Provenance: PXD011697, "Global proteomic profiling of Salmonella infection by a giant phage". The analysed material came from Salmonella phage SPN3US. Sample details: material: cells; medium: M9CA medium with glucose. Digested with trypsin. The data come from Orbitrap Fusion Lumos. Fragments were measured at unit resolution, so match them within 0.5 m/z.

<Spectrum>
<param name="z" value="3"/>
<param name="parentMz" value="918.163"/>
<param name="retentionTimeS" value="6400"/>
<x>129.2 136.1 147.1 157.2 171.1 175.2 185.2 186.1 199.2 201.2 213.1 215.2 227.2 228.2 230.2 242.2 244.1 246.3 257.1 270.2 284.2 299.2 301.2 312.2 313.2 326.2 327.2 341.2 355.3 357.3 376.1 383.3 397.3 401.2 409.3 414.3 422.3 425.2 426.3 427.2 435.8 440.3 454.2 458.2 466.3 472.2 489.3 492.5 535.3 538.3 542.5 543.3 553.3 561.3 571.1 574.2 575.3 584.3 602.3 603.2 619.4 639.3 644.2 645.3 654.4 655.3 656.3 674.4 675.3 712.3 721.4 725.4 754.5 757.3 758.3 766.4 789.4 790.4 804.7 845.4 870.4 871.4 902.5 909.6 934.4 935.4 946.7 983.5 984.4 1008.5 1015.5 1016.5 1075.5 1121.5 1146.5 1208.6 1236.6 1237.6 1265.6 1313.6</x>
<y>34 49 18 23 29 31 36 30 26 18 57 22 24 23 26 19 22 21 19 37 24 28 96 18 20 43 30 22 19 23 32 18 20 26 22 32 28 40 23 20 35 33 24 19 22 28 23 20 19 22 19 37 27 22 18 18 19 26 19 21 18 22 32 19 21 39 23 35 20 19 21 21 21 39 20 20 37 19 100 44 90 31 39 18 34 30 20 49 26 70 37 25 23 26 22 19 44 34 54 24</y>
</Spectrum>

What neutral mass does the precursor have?
From (m/z − 1.00728) × 3 we get 2751.467 Da.

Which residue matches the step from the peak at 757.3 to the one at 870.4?
Delta = 113.1; match: leucine or isoleucine (L/I) (residue mass 113.1).

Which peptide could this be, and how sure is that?
GDRAEDLILTTQPDLVLLDIM(+15.99)LPGK (confidence 99%)

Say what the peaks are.
y3+	301.2
b8+	870.4
b9+	983.5
b7+	757.3
y8+	902.5
y5-H2O+ or b10++	543.3
y7+	789.4
y9+	1015.5
y6+	674.4
b8++	435.8
y1-H2O+	129.2
b6+	644.2
y4+	414.3
b8+ 13C	871.4
b9+ 13C	984.4
y9+ 13C	1016.5
b12+	1313.6
y5+	561.3
b14-H2O++	754.5
b9++	492.5
b7+ 13C	758.3
y6+ 13C	675.3
y7+ 13C	790.4
y1+	147.1